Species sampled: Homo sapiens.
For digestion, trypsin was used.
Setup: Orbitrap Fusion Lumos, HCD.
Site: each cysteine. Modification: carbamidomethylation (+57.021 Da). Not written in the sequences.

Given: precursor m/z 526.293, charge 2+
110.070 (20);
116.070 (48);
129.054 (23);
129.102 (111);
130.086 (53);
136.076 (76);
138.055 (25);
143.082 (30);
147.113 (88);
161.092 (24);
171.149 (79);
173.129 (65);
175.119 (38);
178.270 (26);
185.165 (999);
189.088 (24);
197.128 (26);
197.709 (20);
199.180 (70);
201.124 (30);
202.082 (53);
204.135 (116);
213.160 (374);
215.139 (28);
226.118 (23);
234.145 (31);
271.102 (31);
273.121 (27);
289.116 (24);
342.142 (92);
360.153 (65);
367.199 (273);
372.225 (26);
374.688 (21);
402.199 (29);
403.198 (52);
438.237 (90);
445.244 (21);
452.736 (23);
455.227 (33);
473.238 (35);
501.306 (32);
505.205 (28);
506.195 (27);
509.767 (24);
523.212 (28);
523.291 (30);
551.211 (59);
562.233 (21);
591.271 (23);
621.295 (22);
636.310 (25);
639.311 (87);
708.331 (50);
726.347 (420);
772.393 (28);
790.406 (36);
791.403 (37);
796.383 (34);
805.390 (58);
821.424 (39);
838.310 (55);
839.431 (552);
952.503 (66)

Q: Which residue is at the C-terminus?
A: Lysine, symbol K.

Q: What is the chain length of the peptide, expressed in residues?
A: Residue count: 10.

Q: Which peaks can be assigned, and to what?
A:
147.11 y1
204.14 y2
367.20 y3
438.24 y4
639.31 y6
726.35 y7
839.43 y8
952.50 y9
213.16 b2
129.10 y1-H2O
130.09 y1-NH3
621.30 y6-H2O
708.33 y7-H2O
821.42 y8-H2O
185.17 a2
173.13 int. IS-CO
201.12 int. IS
202.08 int. SN
271.10 int. SNS-H2O
273.12 int. NSA
289.12 int. SNS
360.15 int. SNSA
402.20 int. ISNS
136.08 Imm-Y

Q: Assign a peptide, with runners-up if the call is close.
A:
* VIISNSAYGK: 0.99

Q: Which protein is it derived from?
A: Putative GTP-binding protein 6 (GTPBP6, O43824), residues 500 to 509.

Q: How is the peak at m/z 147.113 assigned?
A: m/z 147.113 is identified as y1, representing the last residue (K), charge 1+.

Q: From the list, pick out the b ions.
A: b2.

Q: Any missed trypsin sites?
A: Count: 0.